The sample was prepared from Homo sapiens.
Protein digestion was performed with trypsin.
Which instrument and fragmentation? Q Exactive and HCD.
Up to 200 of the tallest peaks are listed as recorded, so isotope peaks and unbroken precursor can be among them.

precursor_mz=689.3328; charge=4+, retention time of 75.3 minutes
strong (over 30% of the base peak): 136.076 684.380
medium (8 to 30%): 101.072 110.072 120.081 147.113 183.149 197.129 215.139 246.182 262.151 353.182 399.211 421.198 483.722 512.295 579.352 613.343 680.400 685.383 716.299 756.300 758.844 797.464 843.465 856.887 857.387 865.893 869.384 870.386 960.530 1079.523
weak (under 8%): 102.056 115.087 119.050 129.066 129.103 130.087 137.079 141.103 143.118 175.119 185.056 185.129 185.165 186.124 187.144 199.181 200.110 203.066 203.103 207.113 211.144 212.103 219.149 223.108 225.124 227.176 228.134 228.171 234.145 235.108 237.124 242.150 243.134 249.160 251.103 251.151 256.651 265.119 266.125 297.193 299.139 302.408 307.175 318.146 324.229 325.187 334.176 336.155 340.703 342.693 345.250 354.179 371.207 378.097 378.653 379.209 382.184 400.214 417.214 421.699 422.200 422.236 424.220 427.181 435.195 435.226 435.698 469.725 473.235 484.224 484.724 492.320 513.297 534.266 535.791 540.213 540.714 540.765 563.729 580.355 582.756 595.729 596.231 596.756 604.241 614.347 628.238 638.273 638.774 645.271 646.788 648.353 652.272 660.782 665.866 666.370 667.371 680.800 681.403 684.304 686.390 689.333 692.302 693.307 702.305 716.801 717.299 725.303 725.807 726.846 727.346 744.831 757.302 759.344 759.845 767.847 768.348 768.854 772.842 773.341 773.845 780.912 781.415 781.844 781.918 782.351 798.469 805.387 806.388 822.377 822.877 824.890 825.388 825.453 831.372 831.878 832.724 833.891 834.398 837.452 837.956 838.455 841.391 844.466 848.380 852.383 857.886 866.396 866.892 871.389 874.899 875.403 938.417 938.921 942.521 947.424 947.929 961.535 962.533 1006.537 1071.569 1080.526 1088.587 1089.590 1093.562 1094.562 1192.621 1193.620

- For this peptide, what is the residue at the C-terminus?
  That is lysine (K).

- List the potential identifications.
  EIQAM(ox)SQC(cam)HHPNIVSYYTSFVVK - 99%

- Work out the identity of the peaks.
  immonium Q (101.072), a(1) (102.056), immonium H (110.072), immonium F (120.081), y(1)-H2O (129.103), y(1)-NH3 (130.087), immonium Y (136.076), immonium Y isotope (137.079), y(1) (147.113), SF-CO internal (207.113), PN internal (212.103), a(2) (215.139), SY-CO internal (223.108), b(2)-H2O (225.124), NI internal (228.134), y(2)-H2O (228.171), SF internal (235.108), YT-CO internal (237.124), IQ internal (242.150), b(2) (243.134), y(2) (246.182), SY internal (251.103), YT internal (265.119), TSF-H2O internal (318.146), PNI internal (325.187), SFV internal (334.176), TSF internal (336.155), y(6)++ (340.703), y(3) (345.250), b(3)-H2O (353.182), y(7)++ (422.236), b(4)-H2O (424.220), TSFV internal (435.226), y(4) (492.320), y(5) (579.352), y(5) isotope (580.355), y(6) (680.400), y(6) isotope (681.403), prec++++ (689.333), b(17)+++ (692.302), b(12)-H2O++ (716.299), b(12)-H2O++ isotope (716.801), b(12)-H2O++ 2nd isotope (717.299), b(12)++ (725.303), b(12)++ isotope (725.807), b(13)-H2O++ (772.842), b(13)-H2O++ isotope (773.341), b(13)-H2O++ 2nd isotope (773.845), b(13)++ (781.844), b(13)++ isotope (782.351), b(14)-H2O++ (822.377), b(14)-NH3++ (822.877), y(7)-H2O (825.453), b(14)++ (831.372), b(14)++ isotope (831.878), y(7) (843.465), y(7) isotope (844.466), b(15)-H2O++ (865.893), b(15)-H2O++ isotope (866.396), b(15)-H2O++ 2nd isotope (866.892), b(15)++ (874.899), b(15)++ isotope (875.403), b(16)-H2O++ (947.424), b(16)-H2O++ isotope (947.929), y(8) (1006.537), y(9) (1093.562), y(9) isotope (1094.562), y(10) (1192.621), y(10) isotope (1193.620)